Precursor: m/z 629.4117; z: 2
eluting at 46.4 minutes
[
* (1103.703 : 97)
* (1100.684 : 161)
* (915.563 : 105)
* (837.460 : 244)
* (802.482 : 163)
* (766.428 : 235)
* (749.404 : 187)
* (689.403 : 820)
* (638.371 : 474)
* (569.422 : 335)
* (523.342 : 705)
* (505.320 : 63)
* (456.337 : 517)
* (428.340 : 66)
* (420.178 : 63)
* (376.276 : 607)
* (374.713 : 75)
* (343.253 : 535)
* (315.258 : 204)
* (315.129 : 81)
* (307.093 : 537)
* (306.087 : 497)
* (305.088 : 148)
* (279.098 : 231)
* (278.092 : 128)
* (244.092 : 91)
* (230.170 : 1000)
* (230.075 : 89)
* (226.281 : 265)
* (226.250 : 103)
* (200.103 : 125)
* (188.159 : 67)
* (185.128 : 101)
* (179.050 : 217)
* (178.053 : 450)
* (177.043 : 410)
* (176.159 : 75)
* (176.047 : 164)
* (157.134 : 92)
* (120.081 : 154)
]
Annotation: 230.170 whole tag; 315.258 a1; 343.253 b1; 376.276 y1; 428.340 a2; 456.337 b2; 505.320 y2; 569.422 b3; 689.403 y4; 802.482 y5; 915.563 y6
Best hit: [TMT6plex]-LILPSEK[TMT6plex]
P(correct): 0.45
Close rivals: [TMT6plex]-ILLPSEK[TMT6plex] [0.45]
Observed mass: 1256.809 Da

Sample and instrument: Sample species: Homo sapiens. Experimental condition: strain: SaOS-2; material: osteosarcoma cells; tmt mix: MST4 overexpression and empty vector control, three replicates each. Peptides were produced with trypsin as the protease. For these measurements the instrument was Orbitrap Fusion and fragmentation was done by HCD.